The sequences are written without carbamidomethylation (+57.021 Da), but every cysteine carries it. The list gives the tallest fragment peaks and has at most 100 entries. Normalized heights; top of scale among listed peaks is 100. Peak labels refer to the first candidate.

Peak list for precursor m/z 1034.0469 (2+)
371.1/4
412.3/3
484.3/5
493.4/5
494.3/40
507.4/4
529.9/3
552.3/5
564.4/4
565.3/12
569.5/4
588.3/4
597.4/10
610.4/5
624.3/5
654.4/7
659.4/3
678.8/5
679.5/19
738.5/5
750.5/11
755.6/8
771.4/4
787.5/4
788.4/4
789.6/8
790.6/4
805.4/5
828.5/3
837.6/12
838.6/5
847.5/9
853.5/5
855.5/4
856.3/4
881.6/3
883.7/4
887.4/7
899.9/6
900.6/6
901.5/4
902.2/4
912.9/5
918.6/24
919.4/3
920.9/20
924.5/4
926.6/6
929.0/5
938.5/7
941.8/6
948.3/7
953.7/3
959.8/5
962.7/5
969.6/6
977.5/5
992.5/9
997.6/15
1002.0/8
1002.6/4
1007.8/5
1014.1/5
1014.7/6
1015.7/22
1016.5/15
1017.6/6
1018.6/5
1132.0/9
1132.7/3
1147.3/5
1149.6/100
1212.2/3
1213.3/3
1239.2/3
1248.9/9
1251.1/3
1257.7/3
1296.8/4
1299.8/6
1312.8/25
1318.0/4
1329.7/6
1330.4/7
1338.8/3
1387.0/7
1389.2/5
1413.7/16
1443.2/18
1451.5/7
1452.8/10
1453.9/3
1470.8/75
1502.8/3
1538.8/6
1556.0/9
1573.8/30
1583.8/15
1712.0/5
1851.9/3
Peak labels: 484.3 b4+, 494.3 y4+, 565.3 y5+, 569.5 a5+, 597.4 b5+, 654.4 b6+, 679.5 y6+, 738.5 b7-NH3+, 750.5 y7+, 755.6 b7+, 837.6 y8+, 838.6 y8+ M+1, 847.5 y16-H2O++, 900.6 b8-H2O+, 918.6 b8+, 919.4 b8+ M+1, 920.9 y17++, 938.5 y9+, 1014.7 b9-H2O+, 1015.7 b9-NH3+, 1132.7 y11-NH3+, 1149.6 y11+, 1299.8 b12-H2O+, 1312.8 y12+, 1413.7 y13+, 1452.8 y14-H2O+, 1470.8 y14+, 1502.8 b14+, 1556.0 b15-H2O+, 1573.8 b15+, 1583.8 y15+, 1712.0 y16+
Candidate peptides:
1. IIEQIGTYNPTSANAPEIK[Label:13C(6)15N(2)] (0.99)
Calculated monoisotopic mass: 2066.0775 Da; Precursor mass error: +0.8 ppm

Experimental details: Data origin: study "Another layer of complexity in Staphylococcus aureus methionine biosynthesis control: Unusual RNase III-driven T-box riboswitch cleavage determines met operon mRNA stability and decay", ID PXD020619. Sample organism: Staphylococcus aureus subsp. aureus str. Newman. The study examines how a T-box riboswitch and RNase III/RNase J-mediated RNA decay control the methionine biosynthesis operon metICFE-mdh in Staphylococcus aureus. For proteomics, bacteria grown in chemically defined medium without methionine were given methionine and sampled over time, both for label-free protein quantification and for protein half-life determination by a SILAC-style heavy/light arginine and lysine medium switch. For digestion, trypsin was used. Fragmentation method: CID. The fragment scans are low resolution (about ±0.5 m/z).